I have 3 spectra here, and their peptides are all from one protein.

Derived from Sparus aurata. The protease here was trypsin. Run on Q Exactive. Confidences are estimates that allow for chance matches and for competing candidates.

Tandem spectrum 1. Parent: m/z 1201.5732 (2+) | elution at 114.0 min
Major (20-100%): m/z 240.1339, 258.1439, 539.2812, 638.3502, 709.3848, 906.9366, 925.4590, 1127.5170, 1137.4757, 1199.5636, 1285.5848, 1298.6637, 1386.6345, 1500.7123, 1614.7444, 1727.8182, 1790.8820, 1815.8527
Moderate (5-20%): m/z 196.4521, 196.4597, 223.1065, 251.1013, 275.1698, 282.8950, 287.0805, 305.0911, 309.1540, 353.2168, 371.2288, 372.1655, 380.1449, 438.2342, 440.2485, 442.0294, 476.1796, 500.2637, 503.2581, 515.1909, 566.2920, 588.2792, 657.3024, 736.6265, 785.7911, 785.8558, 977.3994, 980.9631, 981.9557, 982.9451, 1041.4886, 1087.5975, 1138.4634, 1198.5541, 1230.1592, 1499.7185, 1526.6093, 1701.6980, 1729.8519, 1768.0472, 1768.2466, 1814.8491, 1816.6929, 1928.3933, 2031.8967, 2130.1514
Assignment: GSLLGC[+57.0215]SIDITSASDSEAVTYQK, probability 0.99
Fragment assignments:
539.2812  y4
1386.6345  y13
1285.5848  y12
1614.7444  y15
258.1439  b3
240.1339  b3-H2O
1127.5170  y10
1815.8527  y17 M+1
638.3502  y5
709.3848  y6
925.4590  y8
1199.5636  y11 M+1
1727.8182  y16
1500.7123  y14 M+1
1814.8491  y17
438.2342  y3
1198.5541  y11
2031.8967  y19
1499.7185  y14
371.2288  b4
476.1796  internal C[+57.0215]SID
353.2168  b4-H2O
657.3024  b7-H2O
287.0805  internal GC[+57.0215]S-H2O
588.2792  b6
275.1698  y2
305.0911  internal GC[+57.0215]S

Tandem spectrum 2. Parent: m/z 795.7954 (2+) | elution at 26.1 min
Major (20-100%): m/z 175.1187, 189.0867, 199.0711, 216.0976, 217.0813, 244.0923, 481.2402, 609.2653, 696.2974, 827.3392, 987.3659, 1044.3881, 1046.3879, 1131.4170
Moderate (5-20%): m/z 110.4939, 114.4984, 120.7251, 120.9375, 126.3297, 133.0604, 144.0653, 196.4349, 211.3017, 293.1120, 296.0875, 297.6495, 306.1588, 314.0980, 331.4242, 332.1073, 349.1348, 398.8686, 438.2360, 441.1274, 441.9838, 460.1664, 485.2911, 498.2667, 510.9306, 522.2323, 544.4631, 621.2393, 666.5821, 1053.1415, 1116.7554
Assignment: DTDQSGC[+57.0215]MSSSEMR, probability 0.99
Fragment assignments:
1044.3881  y9
1131.4170  y10
696.2974  y6
609.2653  y5
199.0711  b2-H2O
827.3392  y7
217.0813  b2
175.1187  y1
244.0923  internal DQ
987.3659  y8
189.0867  a2
216.0976  internal QS
314.0980  b3-H2O
306.1588  y2
522.2323  y4
621.2393  y11-H2O++
332.1073  b3
460.1664  b4

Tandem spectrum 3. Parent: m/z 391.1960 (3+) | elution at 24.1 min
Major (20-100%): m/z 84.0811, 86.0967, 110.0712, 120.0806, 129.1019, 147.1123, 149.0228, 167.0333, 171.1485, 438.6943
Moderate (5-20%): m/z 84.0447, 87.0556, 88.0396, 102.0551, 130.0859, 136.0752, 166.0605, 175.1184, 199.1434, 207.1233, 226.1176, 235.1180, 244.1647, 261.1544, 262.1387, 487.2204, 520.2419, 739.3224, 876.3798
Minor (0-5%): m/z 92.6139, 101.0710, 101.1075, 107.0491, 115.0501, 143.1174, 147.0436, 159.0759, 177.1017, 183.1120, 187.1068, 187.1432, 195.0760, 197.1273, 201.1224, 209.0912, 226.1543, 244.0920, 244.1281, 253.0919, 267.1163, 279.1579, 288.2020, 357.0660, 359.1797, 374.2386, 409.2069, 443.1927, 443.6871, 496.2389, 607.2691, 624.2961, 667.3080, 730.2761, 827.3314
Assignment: VVPHDQSFDK, probability 0.99
Fragment assignments:
129.1019  y1-H2O
171.1485  a2
84.0811  imm K-NH3
120.0806  imm F
438.6943  y7++
147.1123  y1
110.0712  imm H
84.0447  imm Q-NH3
487.2204  y8++
130.0859  y1-NH3
739.3224  y6
199.1434  b2
876.3798  y7
262.1387  y2
88.0396  imm D
101.0710  imm Q
244.1281  y2-H2O
496.2389  y4
624.2961  y5
101.1075  imm K
409.2069  y3
607.2691  y5-NH3

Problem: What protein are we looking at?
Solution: Calpain-2 catalytic subunit (LOC115597147, A0A671YMV5).

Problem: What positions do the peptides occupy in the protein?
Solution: VVPHDQSFDK (124-133), GSLLGCSIDITSASDSEAVTYQK (235-257), DTDQSGCMSSSEMR (615-628).

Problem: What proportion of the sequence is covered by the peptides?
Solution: 7%, that is 47 of 700 residues.